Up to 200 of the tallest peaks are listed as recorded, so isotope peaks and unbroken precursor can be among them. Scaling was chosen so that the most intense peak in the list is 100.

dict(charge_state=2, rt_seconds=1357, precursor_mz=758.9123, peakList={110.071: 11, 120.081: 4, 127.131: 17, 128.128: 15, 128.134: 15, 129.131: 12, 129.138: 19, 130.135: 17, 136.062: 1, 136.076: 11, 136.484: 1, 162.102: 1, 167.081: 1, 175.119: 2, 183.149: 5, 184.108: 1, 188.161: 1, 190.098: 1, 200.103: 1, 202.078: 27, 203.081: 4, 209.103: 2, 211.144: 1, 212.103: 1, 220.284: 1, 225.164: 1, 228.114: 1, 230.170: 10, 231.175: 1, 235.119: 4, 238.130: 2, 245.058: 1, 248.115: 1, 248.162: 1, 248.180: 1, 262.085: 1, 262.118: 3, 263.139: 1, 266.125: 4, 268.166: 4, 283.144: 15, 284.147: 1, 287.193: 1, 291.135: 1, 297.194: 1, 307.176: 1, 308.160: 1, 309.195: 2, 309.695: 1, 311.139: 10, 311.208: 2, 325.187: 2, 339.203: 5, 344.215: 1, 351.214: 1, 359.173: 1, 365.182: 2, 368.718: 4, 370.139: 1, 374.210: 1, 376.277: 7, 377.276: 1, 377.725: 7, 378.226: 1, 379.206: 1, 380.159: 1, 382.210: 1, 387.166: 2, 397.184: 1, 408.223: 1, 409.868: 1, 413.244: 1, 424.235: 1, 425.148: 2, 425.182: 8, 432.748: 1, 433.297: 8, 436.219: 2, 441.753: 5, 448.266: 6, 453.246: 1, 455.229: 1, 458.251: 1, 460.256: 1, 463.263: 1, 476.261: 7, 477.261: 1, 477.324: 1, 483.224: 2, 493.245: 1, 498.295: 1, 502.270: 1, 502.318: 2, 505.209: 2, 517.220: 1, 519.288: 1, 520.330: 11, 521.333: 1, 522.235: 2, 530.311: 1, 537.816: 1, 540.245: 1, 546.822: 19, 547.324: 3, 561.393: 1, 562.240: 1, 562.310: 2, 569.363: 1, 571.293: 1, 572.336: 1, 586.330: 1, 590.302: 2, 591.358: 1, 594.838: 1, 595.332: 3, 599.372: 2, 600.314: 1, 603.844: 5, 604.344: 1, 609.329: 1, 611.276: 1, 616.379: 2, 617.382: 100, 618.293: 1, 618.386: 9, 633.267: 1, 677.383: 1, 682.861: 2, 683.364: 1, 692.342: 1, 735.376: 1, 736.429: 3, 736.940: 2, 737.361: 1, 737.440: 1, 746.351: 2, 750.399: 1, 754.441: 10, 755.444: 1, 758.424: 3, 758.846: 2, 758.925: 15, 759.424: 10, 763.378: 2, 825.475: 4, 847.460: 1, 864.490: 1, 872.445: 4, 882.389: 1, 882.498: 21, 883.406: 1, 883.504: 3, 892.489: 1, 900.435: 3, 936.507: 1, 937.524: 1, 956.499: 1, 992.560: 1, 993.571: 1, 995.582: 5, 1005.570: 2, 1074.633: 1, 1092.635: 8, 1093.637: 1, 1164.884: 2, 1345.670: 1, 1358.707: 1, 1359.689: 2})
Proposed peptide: YFNPIGAHPSGK(+229.16)
Probability correct: 0.99
Chemical formula: C68[13C]4H106N17[15N]O18 | Mass error: +4.2 ppm | Share of listed intensity explained: 73% | Bonds covered: 11 of 11 | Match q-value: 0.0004 | Measured neutral mass: 1515.810 Da
Interpreted peaks:
y4 617.38
y7 882.50
tag reporter 129.14
y9^2 546.82
tag reporter 127.13
tag reporter 130.14
tag reporter 128.13
tag reporter 128.13
a2 283.14
tag reporter 129.13
Imm-Y 136.08
y3 520.33
Imm-H 110.07
tag ion 230.17
y5 754.44
b2 311.14
y4 iso1 618.39
y9 1092.64
y2 433.30
b3 425.18
int PIGAH 476.26
y1 376.28
int PI-CO 183.15
int PIGA 339.20
y8 995.58
y10^2 603.84
y7^2 441.75
int GAH 266.13
Imm-F 120.08
y6 825.48
a8 872.45
int HP 235.12
int PIG 268.17
y5-H2O 736.43
b8 900.44
y9^2 iso1 547.32
int FN 262.12
y10-NH3^2 595.33
y7 iso1 883.50
y4-H2O 599.37
b7 763.38
b4 522.24
int NPI 325.19
b4-NH3 505.21
b7-NH3 746.35
y3-H2O 502.32
int AH 209.10
y3 iso1 521.33
y9-H2O^2 537.82
y9 iso1 1093.64
y8^2 498.30
y5 iso1 755.44
b6 692.34
int NP 212.10
y7-H2O^2 432.75
b5-NH3 618.29
int PI 211.14
y10-H2O^2 594.84
int PIGAH iso1 477.26
int NPIG 382.21
y9-H2O 1074.63
y11^2 677.38
tag ion iso1 231.18
y7-H2O 864.49
y6^2 413.24
b8-NH3 883.41
y1 iso1 377.28
a3 397.18
parent-NH3^2 750.40
int FNP 359.17
y10^2 iso1 604.34
int NP-CO 184.11
a2 iso1 284.15
int IGAH 379.21

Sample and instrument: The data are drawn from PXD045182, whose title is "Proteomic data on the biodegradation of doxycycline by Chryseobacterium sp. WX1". organism=Chryseobacterium sp. P567. The sample: strain: WX1; material: cells; time: 24 h; medium: doxycycline degradation medium. The proteins were cleaved with trypsin. Acquisition details: instrument Orbitrap Exploris 480, fragmentation HCD.